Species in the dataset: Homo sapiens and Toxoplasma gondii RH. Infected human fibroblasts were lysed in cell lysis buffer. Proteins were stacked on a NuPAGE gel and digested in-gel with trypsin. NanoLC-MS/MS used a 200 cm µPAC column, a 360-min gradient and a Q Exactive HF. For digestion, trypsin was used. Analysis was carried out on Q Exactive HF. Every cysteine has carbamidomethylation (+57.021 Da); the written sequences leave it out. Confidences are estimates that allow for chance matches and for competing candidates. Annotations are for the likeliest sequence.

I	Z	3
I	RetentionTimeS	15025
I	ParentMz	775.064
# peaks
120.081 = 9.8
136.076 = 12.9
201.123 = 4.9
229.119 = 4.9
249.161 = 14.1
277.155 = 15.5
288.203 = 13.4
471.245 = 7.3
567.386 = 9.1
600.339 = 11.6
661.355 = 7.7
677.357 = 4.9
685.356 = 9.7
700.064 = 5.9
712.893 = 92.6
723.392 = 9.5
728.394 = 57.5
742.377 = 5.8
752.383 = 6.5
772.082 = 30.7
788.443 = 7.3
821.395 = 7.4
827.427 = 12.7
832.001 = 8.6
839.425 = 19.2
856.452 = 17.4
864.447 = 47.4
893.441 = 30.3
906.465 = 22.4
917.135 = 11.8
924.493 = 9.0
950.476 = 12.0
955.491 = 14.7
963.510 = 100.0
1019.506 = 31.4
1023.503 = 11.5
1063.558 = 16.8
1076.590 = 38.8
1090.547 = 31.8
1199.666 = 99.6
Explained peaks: 288.203 = y2 +IR | 728.394 = y6 | 856.452 = y7 +Q | 1019.506 = y8 +Y | 1090.547 = y9 +A | 723.392 = b7 | 839.425 = y7-17 | 906.465 = b9-17 | 120.081 = imm(F) | 136.076 = imm(Y)
Peptide call: LVNLDPAAEYFAYQPDIDIR
ID confidence: 90%
Modified residues: none; Calculated monoisotopic mass: 2322.1532 Da; Intensity explained: 25%; Backbone bonds with an ion: 6 of 19; Protein match: GPN-loop GTPase 3 (BN1205_034653, V4ZA02); Residues whose order the peaks leave open: L1-A7, A8-F11, P15-D18, I19-R20